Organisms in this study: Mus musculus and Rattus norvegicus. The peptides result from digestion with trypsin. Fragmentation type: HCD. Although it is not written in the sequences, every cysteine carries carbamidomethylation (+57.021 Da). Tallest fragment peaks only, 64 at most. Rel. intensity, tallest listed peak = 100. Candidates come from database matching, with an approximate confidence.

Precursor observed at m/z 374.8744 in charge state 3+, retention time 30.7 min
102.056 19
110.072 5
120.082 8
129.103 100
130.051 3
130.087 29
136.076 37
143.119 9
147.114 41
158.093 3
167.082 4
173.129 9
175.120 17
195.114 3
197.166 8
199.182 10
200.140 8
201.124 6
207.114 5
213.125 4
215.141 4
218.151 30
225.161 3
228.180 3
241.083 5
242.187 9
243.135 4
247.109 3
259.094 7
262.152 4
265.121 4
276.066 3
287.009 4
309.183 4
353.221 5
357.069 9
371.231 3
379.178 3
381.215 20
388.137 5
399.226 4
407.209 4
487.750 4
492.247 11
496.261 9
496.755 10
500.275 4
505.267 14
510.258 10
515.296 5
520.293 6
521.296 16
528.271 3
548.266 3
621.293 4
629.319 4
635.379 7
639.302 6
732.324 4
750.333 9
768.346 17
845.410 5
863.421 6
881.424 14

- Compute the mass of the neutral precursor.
  1121.601 Da, found by subtracting 1.00728 from the m/z and multiplying the difference by 3.

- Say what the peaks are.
  147.11 y_1 +K, 218.15 y_2 +A, 381.22 y_3 +Y, 510.26 y_4 +E, 639.30 y_5 +E, 768.35 y_6 +E, 881.42 y_7 +I, 505.27 y_8++ +K, 242.19 b_2 +IK, 129.10 y_1-H2O, 130.09 y_1-NH3, 200.14 y_2-H2O, 201.12 y_2-NH3, 492.25 y_4-H2O, 621.29 y_5-H2O, 750.33 y_6-H2O, 863.42 y_7-H2O, 496.26 y_8-H2O++, 496.76 y_8-NH3++, 225.16 b_2-NH3, 215.14 internal IE-CO, 241.08 internal EE-H2O, 243.14 internal IE, 259.09 internal EE, 353.22 internal KIE-H2O, 371.23 internal KIE, 388.14 internal EEE, 500.28 internal KIEE, 102.06 immonium E, 136.08 immonium Y

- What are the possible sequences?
  IKIEEEYAK
P(correct): 99%

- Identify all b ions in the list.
  b2.

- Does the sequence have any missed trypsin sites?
  1, on the C-terminal side of K2.